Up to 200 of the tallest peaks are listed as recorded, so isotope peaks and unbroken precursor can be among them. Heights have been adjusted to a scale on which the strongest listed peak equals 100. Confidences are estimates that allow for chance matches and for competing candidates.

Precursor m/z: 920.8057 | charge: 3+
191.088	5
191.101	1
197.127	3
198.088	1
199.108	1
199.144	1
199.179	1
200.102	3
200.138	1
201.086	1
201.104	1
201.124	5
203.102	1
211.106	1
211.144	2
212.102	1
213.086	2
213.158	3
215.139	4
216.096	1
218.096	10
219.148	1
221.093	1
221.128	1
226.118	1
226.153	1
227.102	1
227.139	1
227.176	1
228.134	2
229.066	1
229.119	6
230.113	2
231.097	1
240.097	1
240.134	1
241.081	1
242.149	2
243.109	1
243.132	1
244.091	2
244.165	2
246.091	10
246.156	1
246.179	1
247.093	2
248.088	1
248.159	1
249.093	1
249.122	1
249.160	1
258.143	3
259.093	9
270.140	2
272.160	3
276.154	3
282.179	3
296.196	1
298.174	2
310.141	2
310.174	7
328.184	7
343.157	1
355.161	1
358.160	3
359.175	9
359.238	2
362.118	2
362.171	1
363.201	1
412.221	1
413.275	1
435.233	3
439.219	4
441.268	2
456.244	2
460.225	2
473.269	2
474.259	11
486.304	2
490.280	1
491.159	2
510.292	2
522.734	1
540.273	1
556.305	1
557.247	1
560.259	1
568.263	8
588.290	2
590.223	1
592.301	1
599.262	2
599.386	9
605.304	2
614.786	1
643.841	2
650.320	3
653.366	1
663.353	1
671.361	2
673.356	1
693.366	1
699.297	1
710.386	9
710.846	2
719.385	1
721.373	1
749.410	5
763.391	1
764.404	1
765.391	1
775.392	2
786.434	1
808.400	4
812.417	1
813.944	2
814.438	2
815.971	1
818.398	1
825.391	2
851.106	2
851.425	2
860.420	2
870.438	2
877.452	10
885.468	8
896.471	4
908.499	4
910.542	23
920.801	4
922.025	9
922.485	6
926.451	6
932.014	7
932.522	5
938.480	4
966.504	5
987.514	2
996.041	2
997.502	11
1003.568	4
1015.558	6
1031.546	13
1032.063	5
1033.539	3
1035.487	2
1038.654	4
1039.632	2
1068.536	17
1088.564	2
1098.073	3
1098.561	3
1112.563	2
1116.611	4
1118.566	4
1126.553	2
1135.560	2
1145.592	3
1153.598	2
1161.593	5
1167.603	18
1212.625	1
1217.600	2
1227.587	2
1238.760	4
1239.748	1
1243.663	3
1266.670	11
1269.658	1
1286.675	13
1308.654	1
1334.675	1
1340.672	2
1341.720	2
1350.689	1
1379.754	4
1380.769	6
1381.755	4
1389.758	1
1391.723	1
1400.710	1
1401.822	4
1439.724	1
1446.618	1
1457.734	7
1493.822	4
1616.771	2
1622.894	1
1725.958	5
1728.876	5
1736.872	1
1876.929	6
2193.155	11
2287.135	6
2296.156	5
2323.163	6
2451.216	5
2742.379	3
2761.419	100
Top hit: [-17.0265]-QVVEEMAQHVERPVIFPLSNPTEK - 99%
Calculated mass: 2759.3953 Da; Precursor error: +0.0 ppm; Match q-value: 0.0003; Protein: NAD-dependent malic enzyme 2 (maeA, A0ABY3Z7E7); Location: 403-426; Taxon: Streptomyces rimosus; Precursor neutral mass: 2759.395 Da
Fragment annotation:
211.106 b2
229.119 y4-NH3²⁺
258.143 y2-H2O
276.154 y2
282.179 a3
298.174 internal PLS
310.174 b3
328.184 internal VVE
358.160 internal VEE
412.221 internal PLSN
439.219 b4
456.244 y4-H2O
474.259 y4
568.263 b5
588.290 y5
671.361 y12²⁺
699.297 b6
749.410 y13²⁺
808.400 b14²⁺
813.944 y14²⁺
885.468 y8
920.801 prec³⁺
932.014 y16²⁺
932.522 y16²⁺ iso1
938.480 b16²⁺
987.514 y17-NH3²⁺
996.041 y17²⁺
1031.546 y18²⁺
1088.564 y19-NH3²⁺
1135.560 b20-NH3²⁺
1161.593 y20²⁺
1217.600 y21-NH3²⁺
1266.670 y22-H2O²⁺
1341.720 y12
1725.958 y15
1728.876 b15
2193.155 y19
2287.135 b20
2451.216 y21

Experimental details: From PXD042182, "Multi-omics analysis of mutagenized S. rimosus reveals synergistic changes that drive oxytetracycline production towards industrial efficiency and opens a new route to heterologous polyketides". Organism(s): Streptomyces rimosus subsp. rimosus. Recorded for this sample: material: cells. The digestion used trypsin. Instrument for these spectra: Q Exactive HF. Note that fragments of known charge are reported as if singly charged.